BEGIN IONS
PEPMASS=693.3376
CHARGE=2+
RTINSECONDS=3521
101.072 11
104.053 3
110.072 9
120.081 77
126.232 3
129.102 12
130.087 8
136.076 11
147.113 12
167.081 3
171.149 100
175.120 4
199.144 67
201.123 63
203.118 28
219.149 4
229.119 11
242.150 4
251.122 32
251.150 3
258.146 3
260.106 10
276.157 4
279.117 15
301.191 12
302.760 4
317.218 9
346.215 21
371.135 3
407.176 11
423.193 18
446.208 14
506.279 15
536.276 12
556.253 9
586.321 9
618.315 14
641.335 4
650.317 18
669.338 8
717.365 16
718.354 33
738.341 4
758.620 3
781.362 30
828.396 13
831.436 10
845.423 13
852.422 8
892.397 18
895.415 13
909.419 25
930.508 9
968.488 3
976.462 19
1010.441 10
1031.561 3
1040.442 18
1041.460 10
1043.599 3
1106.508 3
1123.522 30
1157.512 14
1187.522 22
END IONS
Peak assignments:
mz,ion
101.072,Q immonium
104.053,M immonium
120.081,F immonium
129.102,y1-H2O+
130.087,y1-NH3+
147.113,y1+
171.149,a2+
199.144,b2+
251.122,internal FM-CO
258.146,y2-H2O+
260.106,internal MQ
276.157,y2+
279.117,internal FM
346.215,b3+
407.176,internal FMQ
423.193,y3+
446.208,y7-H2O++
536.276,y4+
586.321,y5-CH4SO+
650.317,y5+
717.365,y6-CH4SO+
718.354,b6-H2O+
781.362,y6+
845.423,y7-CH4SO+
892.397,y7-NH3+
909.419,y7+
976.462,y8-CH4SO+
1040.442,y8+
1187.522,y9+
Likeliest peptide: VVFMQMNLM[Oxidation]EK
ID confidence: very high, 99%
PTMs: oxidation on M9
Chemical formula: C60H100N14O17S3
Error: +3.9 ppm
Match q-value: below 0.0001
Protein: Fat body protein 2 (Fbp2, P54398)
Location: 58-68
Taxon: Drosophila melanogaster
Observed mass: 1384.661 Da
Order not shown by the fragments: none

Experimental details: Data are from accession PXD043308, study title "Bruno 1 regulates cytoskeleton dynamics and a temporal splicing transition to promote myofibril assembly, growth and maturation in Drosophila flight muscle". Sample origin: Drosophila melanogaster. The sample: material: flight muscle. The enzyme used for digestion was trypsin. Instrument used: Q Exactive HF. Fragmentation used: HCD.